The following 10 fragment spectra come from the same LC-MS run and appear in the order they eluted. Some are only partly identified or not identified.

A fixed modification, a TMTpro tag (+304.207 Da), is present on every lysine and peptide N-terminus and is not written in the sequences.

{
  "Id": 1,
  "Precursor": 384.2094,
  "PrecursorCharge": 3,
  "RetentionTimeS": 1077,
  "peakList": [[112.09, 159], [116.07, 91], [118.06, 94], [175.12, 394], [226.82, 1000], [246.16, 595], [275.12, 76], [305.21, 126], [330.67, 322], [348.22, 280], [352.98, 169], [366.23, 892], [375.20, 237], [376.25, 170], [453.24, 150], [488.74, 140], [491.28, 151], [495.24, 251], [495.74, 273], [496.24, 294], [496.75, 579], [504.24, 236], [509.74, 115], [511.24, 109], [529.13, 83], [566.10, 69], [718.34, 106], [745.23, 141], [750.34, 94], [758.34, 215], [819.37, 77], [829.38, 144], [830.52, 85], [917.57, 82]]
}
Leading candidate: ADREEAR
Confidence: good, 95%
Error: +0.1 ppm | Matched intensity: 34% | Order not shown by the fragments: none
Marked peaks: 175.12: y1, 246.16: y2, 375.20: y3, 504.24: y4, 330.67: y5++, 376.25: b1, 491.28: b2, 453.24: b5++, 758.34: y6-NH3, 112.09: imm(R-NH3), 305.21: whole tag

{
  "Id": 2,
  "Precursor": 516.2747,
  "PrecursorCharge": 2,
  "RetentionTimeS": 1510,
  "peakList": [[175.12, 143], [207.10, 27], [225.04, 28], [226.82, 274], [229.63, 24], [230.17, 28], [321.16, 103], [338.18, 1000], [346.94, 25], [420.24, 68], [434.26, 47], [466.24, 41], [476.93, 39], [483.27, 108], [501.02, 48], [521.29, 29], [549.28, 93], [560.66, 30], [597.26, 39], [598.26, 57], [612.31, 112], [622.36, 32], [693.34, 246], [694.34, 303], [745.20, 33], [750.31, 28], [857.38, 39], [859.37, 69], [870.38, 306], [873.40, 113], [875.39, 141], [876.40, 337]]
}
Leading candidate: DEPGPGR
Confidence: tentative, 55%
Marked peaks: 175.12: y1, 483.27: y5, 612.31: y6, 420.24: b1, 549.28: b2, 466.24: y5-NH3, 521.29: a2

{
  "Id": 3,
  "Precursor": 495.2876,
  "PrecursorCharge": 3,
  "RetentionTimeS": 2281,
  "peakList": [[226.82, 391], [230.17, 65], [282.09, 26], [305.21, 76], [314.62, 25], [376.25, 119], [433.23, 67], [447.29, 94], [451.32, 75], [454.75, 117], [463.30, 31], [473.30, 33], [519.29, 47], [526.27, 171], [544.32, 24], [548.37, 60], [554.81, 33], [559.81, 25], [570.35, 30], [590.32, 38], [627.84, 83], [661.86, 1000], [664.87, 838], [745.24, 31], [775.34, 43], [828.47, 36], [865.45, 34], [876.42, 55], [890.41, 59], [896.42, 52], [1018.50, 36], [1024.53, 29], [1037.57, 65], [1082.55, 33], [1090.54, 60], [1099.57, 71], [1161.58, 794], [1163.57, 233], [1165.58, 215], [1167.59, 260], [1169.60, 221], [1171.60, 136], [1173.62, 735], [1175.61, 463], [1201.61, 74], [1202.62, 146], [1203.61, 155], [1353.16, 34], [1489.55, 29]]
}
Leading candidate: AAERDWK
Confidence: speculative, 30%
Marked peaks: 451.32: y1, 1037.57: y5, 519.29: y5++, 554.81: y6++, 376.25: b1, 447.29: b2, 305.21: whole tag

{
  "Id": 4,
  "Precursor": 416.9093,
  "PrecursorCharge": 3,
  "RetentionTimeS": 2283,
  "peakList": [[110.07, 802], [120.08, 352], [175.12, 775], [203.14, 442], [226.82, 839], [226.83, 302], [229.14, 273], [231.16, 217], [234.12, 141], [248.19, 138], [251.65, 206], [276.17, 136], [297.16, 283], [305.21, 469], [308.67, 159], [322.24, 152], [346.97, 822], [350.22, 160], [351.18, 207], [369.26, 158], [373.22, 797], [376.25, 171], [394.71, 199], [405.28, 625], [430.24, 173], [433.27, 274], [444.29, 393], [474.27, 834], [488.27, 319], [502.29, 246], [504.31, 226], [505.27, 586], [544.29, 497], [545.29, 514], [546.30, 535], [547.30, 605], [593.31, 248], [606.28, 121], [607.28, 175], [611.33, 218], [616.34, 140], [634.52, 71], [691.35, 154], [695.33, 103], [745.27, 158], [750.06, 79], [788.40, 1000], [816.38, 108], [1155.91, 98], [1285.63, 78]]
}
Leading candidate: RPWSGSVR
Confidence: good, 85%
Error: +0.1 ppm | Matched intensity: 22% | Order not shown by the fragments: S4-S6
Marked peaks: 175.12: y1, 505.27: y5, 691.35: y6, 788.40: y7, 394.71: y7++, 231.16: b1++, 488.27: b6++, 305.21: whole tag

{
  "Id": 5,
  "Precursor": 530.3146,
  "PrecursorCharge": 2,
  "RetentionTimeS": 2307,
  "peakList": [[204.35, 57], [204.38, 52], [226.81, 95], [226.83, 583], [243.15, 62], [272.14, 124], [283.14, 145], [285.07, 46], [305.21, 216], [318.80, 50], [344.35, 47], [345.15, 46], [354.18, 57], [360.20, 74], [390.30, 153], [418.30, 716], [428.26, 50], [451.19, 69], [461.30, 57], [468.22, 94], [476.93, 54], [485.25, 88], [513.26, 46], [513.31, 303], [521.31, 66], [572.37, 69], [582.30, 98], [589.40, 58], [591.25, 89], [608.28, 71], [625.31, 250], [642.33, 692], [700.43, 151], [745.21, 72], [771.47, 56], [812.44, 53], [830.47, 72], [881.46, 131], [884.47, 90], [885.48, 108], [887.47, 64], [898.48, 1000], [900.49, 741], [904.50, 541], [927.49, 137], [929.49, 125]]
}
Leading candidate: LPGQANR
Confidence: speculative, 25%
Marked peaks: 360.20: y3, 642.33: y6, 418.30: b1, 572.37: b3, 700.43: b4, 771.47: b5, 272.14: y2-NH3, 625.31: y6-NH3, 390.30: a1, 521.31: precursor-H2O++, 283.14: int PGQ, 354.18: int PGQA, 468.22: int PGQAN, 305.21: whole tag

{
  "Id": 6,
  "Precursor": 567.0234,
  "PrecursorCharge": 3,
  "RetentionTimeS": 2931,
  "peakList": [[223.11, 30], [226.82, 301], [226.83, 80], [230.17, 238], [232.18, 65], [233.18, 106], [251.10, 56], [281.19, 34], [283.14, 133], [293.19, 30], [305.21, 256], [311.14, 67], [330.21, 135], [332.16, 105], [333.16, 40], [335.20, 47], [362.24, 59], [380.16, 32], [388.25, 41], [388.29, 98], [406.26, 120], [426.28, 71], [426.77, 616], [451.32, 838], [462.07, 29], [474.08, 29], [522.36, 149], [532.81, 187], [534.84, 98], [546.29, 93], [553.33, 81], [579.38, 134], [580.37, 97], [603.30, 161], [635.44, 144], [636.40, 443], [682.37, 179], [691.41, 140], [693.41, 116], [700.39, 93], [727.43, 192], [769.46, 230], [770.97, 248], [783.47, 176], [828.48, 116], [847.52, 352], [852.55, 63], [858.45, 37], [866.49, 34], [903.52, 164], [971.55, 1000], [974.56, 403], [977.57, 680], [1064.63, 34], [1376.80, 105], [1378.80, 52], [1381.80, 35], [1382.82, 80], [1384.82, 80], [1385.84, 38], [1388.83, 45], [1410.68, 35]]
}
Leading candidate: no peptide assigned

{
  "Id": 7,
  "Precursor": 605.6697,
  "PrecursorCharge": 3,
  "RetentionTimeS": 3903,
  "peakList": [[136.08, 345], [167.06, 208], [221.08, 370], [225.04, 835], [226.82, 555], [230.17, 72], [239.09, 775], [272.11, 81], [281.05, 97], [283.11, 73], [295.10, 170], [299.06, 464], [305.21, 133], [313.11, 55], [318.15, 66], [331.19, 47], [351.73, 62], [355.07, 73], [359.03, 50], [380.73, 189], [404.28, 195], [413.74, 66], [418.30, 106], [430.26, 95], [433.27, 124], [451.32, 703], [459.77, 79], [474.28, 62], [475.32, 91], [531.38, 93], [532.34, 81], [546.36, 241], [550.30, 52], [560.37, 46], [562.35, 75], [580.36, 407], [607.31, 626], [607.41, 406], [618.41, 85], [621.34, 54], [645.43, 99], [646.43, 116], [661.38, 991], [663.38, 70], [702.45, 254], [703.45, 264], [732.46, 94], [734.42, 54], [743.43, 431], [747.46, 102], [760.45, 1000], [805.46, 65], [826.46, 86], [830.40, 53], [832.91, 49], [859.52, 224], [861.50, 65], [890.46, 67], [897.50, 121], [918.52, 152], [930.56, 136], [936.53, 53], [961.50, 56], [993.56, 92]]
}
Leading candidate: LLNDVNQPEEALR
Confidence: speculative, 30%
Marked peaks: 418.30: b1, 531.38: b2, 645.43: b3, 760.45: b4, 859.52: b5, 743.43: b4-NH3, 732.46: a4, 305.21: whole tag

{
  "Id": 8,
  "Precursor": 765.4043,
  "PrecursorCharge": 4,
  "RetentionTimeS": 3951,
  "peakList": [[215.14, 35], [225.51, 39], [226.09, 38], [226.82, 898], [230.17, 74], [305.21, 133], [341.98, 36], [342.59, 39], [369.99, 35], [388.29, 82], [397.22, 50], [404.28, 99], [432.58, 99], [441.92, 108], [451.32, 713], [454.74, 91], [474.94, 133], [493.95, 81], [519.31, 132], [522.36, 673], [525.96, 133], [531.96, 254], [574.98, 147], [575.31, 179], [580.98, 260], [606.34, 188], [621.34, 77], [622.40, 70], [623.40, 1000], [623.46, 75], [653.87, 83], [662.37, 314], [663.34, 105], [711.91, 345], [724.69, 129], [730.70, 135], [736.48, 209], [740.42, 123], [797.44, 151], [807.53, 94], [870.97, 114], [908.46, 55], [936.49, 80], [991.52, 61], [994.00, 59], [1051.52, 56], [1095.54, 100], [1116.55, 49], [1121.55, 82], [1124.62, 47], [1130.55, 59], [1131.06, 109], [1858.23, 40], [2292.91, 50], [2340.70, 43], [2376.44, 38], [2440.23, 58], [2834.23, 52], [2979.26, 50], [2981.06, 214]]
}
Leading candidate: VDSSM(ox)NKVGNFMDDSAITAK
Confidence: tentative, 60%
Close rivals: VDSSMNKVGNFM(ox)DDSAITAK (speculative, 35%)
The peaks do not settle the modification site.
Marked peaks under the best match: 451.32: y1, 522.36: y2, 623.40: y3, 736.48: y4, 807.53: y5, 1124.62: y8, 404.28: b1, 519.31: b2, 606.34: b3, 305.21: whole tag

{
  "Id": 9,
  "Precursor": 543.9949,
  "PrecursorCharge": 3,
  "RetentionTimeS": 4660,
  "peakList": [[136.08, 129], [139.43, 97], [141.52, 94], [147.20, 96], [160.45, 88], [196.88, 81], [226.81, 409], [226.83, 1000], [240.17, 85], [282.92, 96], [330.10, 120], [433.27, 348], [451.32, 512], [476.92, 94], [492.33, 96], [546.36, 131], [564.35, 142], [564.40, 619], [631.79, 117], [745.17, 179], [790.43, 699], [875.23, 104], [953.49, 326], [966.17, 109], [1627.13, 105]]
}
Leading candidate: QLEDYILK
Confidence: fair, 70%
Close rivals: QLEDYIIK (speculative, 25%)
The sequence fits with Ile and with Leu.
Marked peaks under the best match: 451.32: y1, 564.40: y2, 433.27: b1, 546.36: b2, 790.43: b4, 953.49: b5, 136.08: imm(Y)

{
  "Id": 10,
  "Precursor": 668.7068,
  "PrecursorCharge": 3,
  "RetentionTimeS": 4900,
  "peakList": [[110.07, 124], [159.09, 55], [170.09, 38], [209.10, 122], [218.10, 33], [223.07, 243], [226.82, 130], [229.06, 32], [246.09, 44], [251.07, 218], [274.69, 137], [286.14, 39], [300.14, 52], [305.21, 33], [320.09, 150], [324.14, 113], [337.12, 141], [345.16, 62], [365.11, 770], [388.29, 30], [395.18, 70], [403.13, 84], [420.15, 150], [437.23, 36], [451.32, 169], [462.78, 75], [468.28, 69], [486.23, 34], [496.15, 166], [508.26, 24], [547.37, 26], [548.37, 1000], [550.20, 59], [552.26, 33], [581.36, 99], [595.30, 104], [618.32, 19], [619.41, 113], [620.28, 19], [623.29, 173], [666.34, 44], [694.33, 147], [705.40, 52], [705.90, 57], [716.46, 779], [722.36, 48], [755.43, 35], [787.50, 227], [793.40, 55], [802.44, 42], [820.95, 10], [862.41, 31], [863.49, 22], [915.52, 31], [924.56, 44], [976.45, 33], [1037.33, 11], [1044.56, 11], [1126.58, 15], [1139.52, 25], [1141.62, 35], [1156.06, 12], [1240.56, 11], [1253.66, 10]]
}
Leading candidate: YIPGQPELALNDLTR
Confidence: good, 85%
Error: -1.3 ppm | Matched intensity: 5% | Order not shown by the fragments: P3-Q5, A9-L10, N11-R15
Marked peaks: 618.32: y5, 802.44: y7, 915.52: y8, 1044.56: y9, 1141.62: y10, 468.28: b1, 581.36: b2, 863.49: b5, 305.21: whole tag

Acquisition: The enzyme used for digestion was trypsin. Source instrument: Orbitrap Fusion Lumos.